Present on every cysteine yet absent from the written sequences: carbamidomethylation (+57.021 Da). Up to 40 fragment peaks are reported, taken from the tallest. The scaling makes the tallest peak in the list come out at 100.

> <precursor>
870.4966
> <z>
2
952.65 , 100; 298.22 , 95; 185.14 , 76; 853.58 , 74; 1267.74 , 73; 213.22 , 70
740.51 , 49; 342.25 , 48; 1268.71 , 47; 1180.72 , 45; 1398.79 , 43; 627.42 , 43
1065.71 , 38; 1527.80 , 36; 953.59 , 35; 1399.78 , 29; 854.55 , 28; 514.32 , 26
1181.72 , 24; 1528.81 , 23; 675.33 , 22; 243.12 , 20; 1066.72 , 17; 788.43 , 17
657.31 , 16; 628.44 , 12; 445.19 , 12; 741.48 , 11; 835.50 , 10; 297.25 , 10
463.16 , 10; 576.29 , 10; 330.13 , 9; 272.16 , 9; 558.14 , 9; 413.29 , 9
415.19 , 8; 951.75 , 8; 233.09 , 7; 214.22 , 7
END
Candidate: VLEMSDIVLLITDIR(+10)
Confidence in the match: 0.99
Modifications: a heavy SILAC label on R15
Formula: C71[13C]6H136N14[15N]4O24S
Theoretical neutral mass: 1738.9778 Da
Precursor mass error: +0.5 ppm
Explained intensity: 91%
Protein: Guanine nucleotide-binding protein-like 1 (GNL1, P36915)
Order not fixed by the main ion series: V1-L2, I14-R15
Identified fragments:
- 298.22: y2
- 413.29: y3
- 514.32: y4
- 627.42: y5
- 740.51: y6
- 853.58: y7
- 952.65: y8
- 1065.71: y9
- 1180.72: y10
- 1267.74: y11
- 1398.79: y12
- 1527.80: y13
- 213.22: b2
- 342.25: b3
- 675.33: b6
- 788.43: b7
- 835.50: y7-H2O
- 657.31: b6-H2O
- 445.19: a4
- 185.14: y1 or a2
- 628.44: y5 M+1
- 741.48: y6 M+1
- 854.55: y7 M+1
- 953.59: y8 M+1
- 1066.72: y9 M+1
- 1181.72: y10 M+1
- 1268.71: y11 M+1
- 1399.78: y12 M+1
- 1528.81: y13 M+1

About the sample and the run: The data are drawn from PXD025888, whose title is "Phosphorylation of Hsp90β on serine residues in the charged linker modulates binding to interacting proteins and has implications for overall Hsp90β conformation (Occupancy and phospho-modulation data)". Taxon: Homo sapiens. The peptides were measured on Orbitrap Fusion. Fragments were measured at unit resolution, so match them within 0.5 m/z.